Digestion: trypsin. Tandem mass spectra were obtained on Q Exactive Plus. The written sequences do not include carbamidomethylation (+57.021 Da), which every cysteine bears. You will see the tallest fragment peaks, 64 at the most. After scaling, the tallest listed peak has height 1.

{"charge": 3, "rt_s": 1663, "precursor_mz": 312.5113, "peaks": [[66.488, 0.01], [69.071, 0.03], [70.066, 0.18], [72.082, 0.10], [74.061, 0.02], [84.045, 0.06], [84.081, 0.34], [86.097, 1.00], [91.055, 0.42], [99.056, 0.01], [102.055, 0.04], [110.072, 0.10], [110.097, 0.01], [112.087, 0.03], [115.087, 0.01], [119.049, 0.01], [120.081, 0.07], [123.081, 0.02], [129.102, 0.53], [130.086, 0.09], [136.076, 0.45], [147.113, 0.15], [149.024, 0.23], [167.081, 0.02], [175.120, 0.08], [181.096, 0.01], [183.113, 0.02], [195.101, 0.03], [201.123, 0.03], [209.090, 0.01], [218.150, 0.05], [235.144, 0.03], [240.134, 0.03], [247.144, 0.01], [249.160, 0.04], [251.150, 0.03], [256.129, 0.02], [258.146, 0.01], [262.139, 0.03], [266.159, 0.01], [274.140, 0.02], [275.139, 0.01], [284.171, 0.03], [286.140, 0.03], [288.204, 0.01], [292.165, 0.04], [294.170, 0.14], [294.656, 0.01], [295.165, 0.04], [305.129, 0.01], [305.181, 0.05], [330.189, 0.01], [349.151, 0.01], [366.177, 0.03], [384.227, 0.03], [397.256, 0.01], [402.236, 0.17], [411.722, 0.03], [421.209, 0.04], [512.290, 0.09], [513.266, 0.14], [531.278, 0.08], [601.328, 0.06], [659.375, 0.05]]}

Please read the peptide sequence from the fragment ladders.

The precursor appears at m/z 312.5113 with charge 3+; its neutral mass is 934.512 Da.

We read the y series from the C-terminus, starting from water plus a proton (19.018):
y1 147.113: +128.095 = K
y2 218.150: +71.037 = A
y3 305.181: +87.031 = S
y4 402.236: +97.055 = P
y5 531.278: +129.042 = E
y6 659.375: +128.097 = K
Gap between the last y ion and the whole peptide (MH+): 276.14 = a gap that could be L/I + Y

The steps fix [276.14 Da]KEPSAK, where a mass stands for residues that they leave open.

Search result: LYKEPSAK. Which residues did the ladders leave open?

Gap 276.14 -> LY (276.147)
Whole peptide: calculated 934.512 Da, measured 934.512.

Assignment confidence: 0.99
Interpreted peaks: {"86.097": "immonium L/I", "129.102": "y1-18", "136.076": "immonium Y", "84.081": "immonium K-17", "70.066": "immonium P", "402.236": "y4", "147.113": "y1", "513.266": "y5-18", "130.086": "y1-17", "531.278": "y5", "84.045": "immonium E-18", "659.375": "y6", "218.150": "y2", "305.181": "y3", "292.165": "YK internal", "421.209": "YKE internal", "102.055": "immonium E", "249.160": "a2", "201.123": "y2-17", "411.722": "y7(2+)", "240.134": "KE-18 internal", "384.227": "y4-18", "74.061": "y1(2+)", "256.129": "PSA internal", "330.189": "y6(2+)", "258.146": "KE internal"}